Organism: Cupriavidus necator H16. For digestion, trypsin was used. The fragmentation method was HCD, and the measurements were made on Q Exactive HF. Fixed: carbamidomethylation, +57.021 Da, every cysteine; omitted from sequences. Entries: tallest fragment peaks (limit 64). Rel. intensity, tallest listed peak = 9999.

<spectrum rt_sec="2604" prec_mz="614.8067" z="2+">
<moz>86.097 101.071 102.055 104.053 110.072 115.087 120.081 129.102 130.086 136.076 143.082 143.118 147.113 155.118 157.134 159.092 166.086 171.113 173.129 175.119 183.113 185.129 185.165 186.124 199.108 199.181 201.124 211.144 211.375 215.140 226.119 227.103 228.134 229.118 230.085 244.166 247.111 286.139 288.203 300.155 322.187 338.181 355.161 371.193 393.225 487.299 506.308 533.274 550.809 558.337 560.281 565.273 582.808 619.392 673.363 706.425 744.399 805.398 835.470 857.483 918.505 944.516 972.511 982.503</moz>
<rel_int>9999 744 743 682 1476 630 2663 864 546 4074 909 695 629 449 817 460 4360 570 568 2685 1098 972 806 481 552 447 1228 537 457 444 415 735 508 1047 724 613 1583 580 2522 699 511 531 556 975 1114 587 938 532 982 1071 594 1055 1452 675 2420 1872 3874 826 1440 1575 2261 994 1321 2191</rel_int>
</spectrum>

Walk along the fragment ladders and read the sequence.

The precursor ion (m/z 614.8067, charge 2+) has a neutral mass of 1227.599 Da.

The y series goes from the C-terminus, and its starting value is water plus a proton (19.018):
y1 175.119: +156.101 = R
y2 322.187: +147.068 = F
y3 393.225: +71.038 = A
y4 506.308: +113.083 = L/I
y5 619.392: +113.084 = L/I
y6 706.425: +87.033 = S
y7 835.470: +129.045 = E
y8 982.503: +147.033 = M(+15.99)
Last y -> MH+ (whole peptide): 246.10 = perhaps M(+15.99) + V (order unknown)

Sequence with mass gaps: [246.10 Da]M(ox)ESLLAFR. L stands for leucine or isoleucine, which have the same mass.

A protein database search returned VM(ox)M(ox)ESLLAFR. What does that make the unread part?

246.10 Da is VM(ox), whose residues add up to 246.104.
The whole peptide comes to 1227.599 Da, against 1227.599 measured.

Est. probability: 99%
Peak identities:
- imm(L/I), 86.097
- imm(E), 102.055
- imm(M), 104.053
- imm(F), 120.081
- y1, 175.119
- b2-CH4SO, 183.113
- b2, 247.111
- y2, 322.187
- y3, 393.225
- y4, 506.308
- y9-CH4SO 2+, 533.274
- y9 2+, 565.273
- parent-CH4SO 2+, 582.808
- y5, 619.392
- y6, 706.425
- y7, 835.470
- y8-CH4SO, 918.505
- y8, 982.503
Probably mixed in: AALDLADAGIAAR/2 at m/z 614.34, with b2 143.082, b4 371.193, y5 487.299, y6 558.337, y7 673.363, y8 744.399, y9 857.483, y10 972.511